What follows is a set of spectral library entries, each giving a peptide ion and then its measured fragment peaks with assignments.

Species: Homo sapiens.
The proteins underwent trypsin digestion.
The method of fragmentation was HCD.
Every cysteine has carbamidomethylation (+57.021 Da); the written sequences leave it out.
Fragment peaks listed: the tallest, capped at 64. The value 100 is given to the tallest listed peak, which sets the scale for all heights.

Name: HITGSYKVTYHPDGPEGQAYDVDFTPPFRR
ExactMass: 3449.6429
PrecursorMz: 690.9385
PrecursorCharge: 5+
mz: [101.072, 110.072, 120.082, 129.103, 136.076, 175.120, 223.156, 251.151, 336.702, 460.760, 500.582, 500.916, 518.275, 519.590, 567.808, 585.620, 595.290, 613.962, 619.638, 625.322, 630.328, 631.323, 632.313, 641.306, 644.330, 655.373, 656.643, 659.316, 672.399, 680.661, 687.535, 687.734, 687.933, 688.136, 688.331, 706.853, 716.338, 722.009, 742.372, 778.877, 787.412, 800.436, 800.897, 801.138, 801.387, 806.906, 829.410, 830.158, 834.914, 883.752, 888.761, 891.929, 892.422, 899.435, 920.434, 948.452, 976.474, 984.467, 1019.984, 1020.489, 1033.980, 1034.481, 1037.505, 1082.510]
intensity: [15, 79, 16, 62, 63, 17, 67, 70, 15, 47, 17, 29, 23, 12, 62, 10, 19, 16, 33, 85, 17, 14, 14, 16, 51, 14, 19, 26, 17, 13, 25, 33, 27, 20, 19, 85, 15, 40, 100, 11, 12, 11, 12, 18, 20, 11, 10, 11, 38, 11, 15, 11, 17, 11, 19, 12, 40, 17, 13, 22, 11, 18, 24, 25]
label: ["Q immonium", "H immonium", "F immonium", null, "Y immonium", "y(1)", "a(2)", "b(2)", "y(5) 2+", "y(7) 2+", "b(13) 3+", "b(13) 3+ isotope", "y(8) 2+", "b(14) 3+", "y(9) 2+", null, null, "b(17) 3+", null, "y(10) 2+", null, "a(6)", "y(16) 3+", "b(6)-H2O", "b(11) 2+", "y(5)-NH3", "b(18) 3+", "b(6)", "y(5)", null, "p-NH3 5+", "p-NH3 5+ isotope", "p-NH3 5+ 2nd isotope", "p-NH3 5+ 3rd isotope", null, "y(11) 2+", null, "y(19) 3+", "y(12) 2+", "b(14) 2+", "b(7)", null, null, null, null, null, null, null, "y(14) 2+", null, "y(23) 3+", "b(16) 2+", null, "y(15) 2+", "b(17) 2+", null, "y(17) 2+", "b(18) 2+", "b(19) 2+", "b(19) 2+ isotope", "y(18) 2+", "y(18) 2+ isotope", null, "y(19) 2+"]
Match confidence: 99%

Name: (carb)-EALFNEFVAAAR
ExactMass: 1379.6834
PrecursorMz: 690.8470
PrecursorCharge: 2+
mz: [185.128, 197.128, 201.086, 211.143, 216.097, 233.164, 244.092, 246.155, 261.158, 262.118, 270.181, 317.192, 329.181, 341.217, 357.176, 371.195, 388.229, 391.160, 395.267, 412.256, 428.272, 461.224, 481.243, 487.297, 504.245, 525.264, 575.279, 596.302, 606.289, 619.288, 634.366, 656.937, 657.439, 670.916, 679.833, 709.385, 715.347, 719.366, 732.381, 745.394, 747.326, 763.407, 779.872, 829.406, 859.435, 860.424, 864.922, 869.465, 877.450, 888.420, 900.439, 932.494, 956.981, 957.482, 960.474, 982.549, 1006.512, 1007.492, 1024.518, 1035.484, 1120.582, 1137.601, 1208.639, 1360.731]
intensity: [3, 5, 4, 2, 3, 5, 100, 9, 2, 4, 7, 9, 12, 5, 33, 2, 21, 6, 2, 3, 3, 3, 2, 16, 6, 3, 2, 6, 5, 2, 31, 6, 6, 5, 2, 3, 4, 3, 3, 4, 8, 21, 6, 5, 2, 6, 8, 3, 68, 3, 8, 4, 3, 4, 2, 2, 2, 11, 82, 4, 2, 10, 10, 2]
label: ["int. AL", null, null, null, "a(2)", "int. LF-CO", "b(2)", "y(2)", "int. LF", "int. FN", null, "y(3)", "a(3)", null, "b(3)", null, "y(4)", "int. FNE", null, null, null, null, null, "y(5)", "b(4)", null, null, null, null, null, "y(6)", null, null, null, null, null, null, null, null, "y(7)-H2O", "b(6)", "y(7)", null, null, "y(8)-H2O", "y(8)-NH3", null, null, "y(8)", null, null, null, null, null, null, null, "y(9)-H2O", "y(9)-NH3", "y(9)", null, "y(10)-NH3", "y(10)", "y(11)", null]
Match confidence: 99%

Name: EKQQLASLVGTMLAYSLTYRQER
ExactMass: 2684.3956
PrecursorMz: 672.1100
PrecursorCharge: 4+
mz: [101.072, 102.056, 104.054, 120.082, 129.103, 133.044, 136.076, 137.117, 159.077, 169.134, 173.130, 175.120, 183.150, 185.129, 185.165, 197.129, 199.182, 201.124, 203.122, 211.145, 217.084, 231.117, 240.135, 258.147, 272.107, 384.207, 435.759, 441.248, 496.249, 520.262, 526.781, 563.333, 569.355, 573.345, 608.311, 618.323, 643.830, 680.378, 681.372, 700.373, 749.378, 750.390, 765.889, 767.402, 785.423, 816.416, 816.918, 835.401, 835.923, 844.927, 862.482, 863.472, 871.535, 880.492, 885.457, 894.463, 894.962, 898.501, 926.427, 951.515, 986.015, 994.520, 1035.535, 1039.525]
intensity: [7, 4, 11, 9, 10, 4, 18, 14, 4, 5, 7, 10, 8, 4, 4, 5, 8, 5, 20, 4, 4, 19, 7, 4, 3, 4, 5, 4, 4, 4, 5, 4, 5, 5, 24, 16, 43, 4, 4, 45, 4, 4, 20, 15, 10, 15, 19, 3, 21, 100, 4, 5, 5, 8, 14, 29, 35, 12, 4, 4, 5, 10, 4, 4]
label: ["Q immonium", "a(1)", "M immonium", null, null, null, "Y immonium", null, "int. AS", null, "int. SL-CO", "y(1)", null, "int. LA", null, null, null, "int. SL", null, null, null, null, "b(2)-H2O", "b(2)", null, "b(7)-H2O 2+", null, "b(8)-NH3 2+", "b(4)-H2O", null, "y(8) 2+", null, null, null, "y(9) 2+", null, null, "b(6)-H2O", null, null, null, null, "y(12) 2+", "y(20) 3+", "b(7)", "y(13) 2+", "y(13) 2+ isotope", "y(6)-NH3", "y(14)-H2O 2+", "y(14) 2+", null, null, null, "b(8)-H2O", "y(15)-H2O 2+", "y(15) 2+", "y(15) 2+ isotope", "b(8)", null, null, "y(17)-NH3 2+", "y(17) 2+", "y(8)-NH3", null]
Match confidence: 99%

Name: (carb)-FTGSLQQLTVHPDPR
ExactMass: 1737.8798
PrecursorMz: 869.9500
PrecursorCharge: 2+
mz: [120.081, 129.102, 158.092, 163.086, 175.086, 175.119, 177.087, 191.081, 201.123, 228.098, 255.146, 257.124, 272.172, 296.196, 305.180, 331.140, 349.150, 350.146, 375.168, 400.161, 418.173, 436.181, 484.251, 487.252, 531.256, 615.310, 621.313, 699.349, 707.379, 720.380, 811.420, 821.433, 822.424, 919.461, 934.515, 982.474, 1062.572, 1190.620, 1201.618, 1424.694]
intensity: [4, 1, 1, 2, 1, 12, 1, 2, 2, 1, 4, 1, 100, 1, 1, 4, 2, 2, 2, 2, 7, 1, 2, 2, 2, 1, 6, 1, 1, 2, 2, 6, 2, 1, 2, 1, 2, 2, 2, 1]
label: ["F immonium", null, "y(1)-NH3", "a(1)", null, "y(1)", null, "b(1)", "int. SL", null, "y(2)-NH3", "int. QQ", "y(2)", null, null, "b(3)-H2O", "b(3)", "int. HPD", null, null, "b(4)-H2O", "b(4)", "y(4)", null, "b(5)-H2O", null, "y(5)", null, null, "y(6)", null, "y(7)", null, null, "y(8)", null, "y(9)", "y(10)", null, null]
Match confidence: 99%

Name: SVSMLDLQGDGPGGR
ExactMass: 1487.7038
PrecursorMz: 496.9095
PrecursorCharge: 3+
mz: [101.071, 104.053, 110.072, 129.066, 129.102, 136.076, 143.082, 143.118, 147.113, 159.113, 175.119, 183.150, 187.108, 187.145, 191.085, 193.611, 201.124, 211.144, 219.080, 222.122, 229.118, 232.140, 238.155, 240.098, 242.149, 256.129, 256.166, 272.172, 289.162, 304.267, 340.188, 360.159, 386.215, 387.170, 426.252, 439.255, 443.236, 447.191, 447.259, 454.204, 478.824, 482.795, 553.299, 558.264, 597.273, 607.310, 610.296, 615.285, 624.336, 633.292, 636.263, 712.303, 720.395, 725.334, 726.315, 737.418, 743.343, 763.017, 763.055, 777.417, 856.425, 884.374, 893.505, 971.454]
intensity: [8, 3, 15, 3, 8, 17, 5, 3, 5, 82, 3, 4, 25, 3, 21, 8, 7, 4, 16, 7, 3, 3, 16, 8, 3, 4, 100, 3, 8, 5, 13, 3, 15, 9, 11, 8, 49, 14, 7, 4, 17, 11, 3, 9, 13, 10, 4, 88, 26, 20, 7, 3, 4, 4, 11, 19, 17, 4, 4, 4, 4, 4, 3, 10]
label: ["Q immonium", "M immonium", null, null, null, null, null, null, null, "a(2)", "y(1)", null, "b(2)", null, "int. SM-CO", "y(4) 2+", "int. LD-CO", null, "int. SM", "y(5) 2+", "int. LD", "y(2)", null, null, "int. LQ", "b(3)-H2O", null, null, "y(3)", null, null, "int. MLD", "y(4)", "b(4)-H2O", null, null, "y(5)", "int. SMLD", null, null, null, null, null, "y(6)", "y(7)-H2O", null, null, "y(7)", null, "b(6)", null, null, null, "y(8)-H2O", "y(8)-NH3", null, "y(8)", null, null, null, "y(9)", null, null, "y(10)"]
Match confidence: 99%